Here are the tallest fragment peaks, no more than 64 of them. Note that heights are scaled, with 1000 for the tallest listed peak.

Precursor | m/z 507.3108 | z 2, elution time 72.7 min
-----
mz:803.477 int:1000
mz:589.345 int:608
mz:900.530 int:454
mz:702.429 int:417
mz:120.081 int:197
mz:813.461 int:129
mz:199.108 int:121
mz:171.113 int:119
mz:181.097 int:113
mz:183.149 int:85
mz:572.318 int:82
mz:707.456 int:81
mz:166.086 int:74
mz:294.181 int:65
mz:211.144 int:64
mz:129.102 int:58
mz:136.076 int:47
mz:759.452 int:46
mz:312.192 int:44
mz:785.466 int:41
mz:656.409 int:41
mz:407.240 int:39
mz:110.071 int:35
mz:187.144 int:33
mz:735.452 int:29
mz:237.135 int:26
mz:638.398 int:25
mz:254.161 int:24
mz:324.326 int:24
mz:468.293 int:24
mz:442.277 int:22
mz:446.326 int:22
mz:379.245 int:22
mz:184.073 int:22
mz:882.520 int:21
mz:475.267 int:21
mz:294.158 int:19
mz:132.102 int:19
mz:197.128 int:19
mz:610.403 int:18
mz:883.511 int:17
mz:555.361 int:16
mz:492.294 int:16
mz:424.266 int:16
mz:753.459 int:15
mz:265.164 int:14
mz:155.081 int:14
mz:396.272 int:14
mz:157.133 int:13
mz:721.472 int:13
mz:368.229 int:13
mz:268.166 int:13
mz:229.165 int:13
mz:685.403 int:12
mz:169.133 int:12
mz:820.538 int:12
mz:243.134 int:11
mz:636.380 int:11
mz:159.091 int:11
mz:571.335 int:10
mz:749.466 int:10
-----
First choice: LPTLPRGLF, near certain
Modifications: none
Theoretical neutral mass: 1012.6070 Da
Mass error: +0.1 ppm
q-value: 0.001
From protein: Rho guanine nucleotide exchange factor 2 (ARHGEF2, Q92974)
Position in protein: 633-641
Fragment assignments:
120.081 immonium F
166.086 y1
171.113 internal GL
181.097 internal PT-H2O
183.149 a2
199.108 internal PT
211.144 b2
254.161 internal PR
294.181 b3-H2O
312.192 b3
368.229 b7^2+
424.266 internal LPRG
468.293 internal TLPR
475.267 y4-NH3
492.294 y4
572.318 y5-NH3
589.345 y5
685.403 y6-NH3
702.429 y6
707.456 a7
735.452 b7
785.466 y7-H2O
803.477 y7
882.520 y8-H2O
883.511 y8-NH3
900.530 y8

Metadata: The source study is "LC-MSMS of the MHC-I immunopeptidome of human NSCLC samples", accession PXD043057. Source organism: Homo sapiens. Enzyme field: none; sample not digested. The data come from orbitrap.